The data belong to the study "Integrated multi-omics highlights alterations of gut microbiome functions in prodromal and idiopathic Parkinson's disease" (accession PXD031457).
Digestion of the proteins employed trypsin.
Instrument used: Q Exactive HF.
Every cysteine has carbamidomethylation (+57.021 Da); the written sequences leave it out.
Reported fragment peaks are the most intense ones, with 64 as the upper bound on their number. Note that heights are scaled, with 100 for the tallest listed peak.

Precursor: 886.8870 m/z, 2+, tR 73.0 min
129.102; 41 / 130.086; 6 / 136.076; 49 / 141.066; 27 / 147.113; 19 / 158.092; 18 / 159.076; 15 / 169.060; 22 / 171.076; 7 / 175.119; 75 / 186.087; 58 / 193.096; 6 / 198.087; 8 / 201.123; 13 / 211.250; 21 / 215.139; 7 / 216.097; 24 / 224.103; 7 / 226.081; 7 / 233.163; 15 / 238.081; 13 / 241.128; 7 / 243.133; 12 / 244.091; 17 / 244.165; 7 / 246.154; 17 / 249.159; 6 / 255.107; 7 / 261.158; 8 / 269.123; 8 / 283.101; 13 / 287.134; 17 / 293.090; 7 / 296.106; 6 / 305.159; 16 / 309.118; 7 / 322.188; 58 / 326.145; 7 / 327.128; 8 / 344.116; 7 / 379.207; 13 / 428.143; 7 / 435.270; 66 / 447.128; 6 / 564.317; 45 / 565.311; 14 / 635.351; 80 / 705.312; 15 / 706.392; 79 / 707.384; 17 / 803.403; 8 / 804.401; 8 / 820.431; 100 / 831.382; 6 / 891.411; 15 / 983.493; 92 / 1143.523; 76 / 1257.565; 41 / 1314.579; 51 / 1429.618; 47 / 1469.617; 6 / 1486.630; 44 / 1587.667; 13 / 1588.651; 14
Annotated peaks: y1 +R (175.119); y2 +F (322.188); y3 +I (435.270); y4 +E (564.317); y5 +A (635.351); y6 +A (706.392); y7 +N (820.431); y8 +Y (983.493); y9 +C (1143.523); y10 +N (1257.565); y11 +G (1314.579); y12 +N[Deamidated] (1429.618); y13 +G (1486.630); y14 +T (1587.667); b2 +AN (186.087); b3 +T (287.134); y2-NH3 (305.159); y7-NH3 (803.403); y13-NH3 (1469.617); b2-NH3 (169.060); b3-H2O (269.123); b4-H2O (326.145); b4-NH3 (327.128); a2 (158.092); internal TG-H2O (141.066); internal TG (159.076); internal NT-H2O (198.087); internal EI-CO (215.139); internal NT (216.097); internal IF-CO (233.163); internal EI (243.133); internal IF (261.158); internal N[Deamidated]GNC (447.128); imm. Y (136.076)
Candidate peptides: {"ANTGN[Deamidated]GNCYNAAEIFR": "99%"}
Modified residues: deamidation on N5
Elemental formula: C73H109N23O27S
Precursor error: +0.6 ppm
Neutral mass: 1771.759 Da
Residues whose order the peaks leave open: A1-N2